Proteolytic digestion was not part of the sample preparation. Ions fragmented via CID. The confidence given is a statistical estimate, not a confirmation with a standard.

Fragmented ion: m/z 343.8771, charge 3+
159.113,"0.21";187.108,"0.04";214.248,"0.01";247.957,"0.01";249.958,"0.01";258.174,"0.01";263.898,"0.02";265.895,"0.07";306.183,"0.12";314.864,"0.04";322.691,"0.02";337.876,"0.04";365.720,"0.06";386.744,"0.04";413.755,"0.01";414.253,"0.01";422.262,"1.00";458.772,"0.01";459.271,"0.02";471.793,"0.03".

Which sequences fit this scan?
1. SVAKERARL	firm, 99%

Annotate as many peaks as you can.
- y(7)^2+, 422.262
- a(2), 159.113
- y(6)^2+, 386.744
- p-H2O^3+, 337.876
- b(2), 187.108
- y(8)^3+, 314.864
- y(8)^2+, 471.793
- y(5)^2+, 322.691
- y(4)^2+, 258.174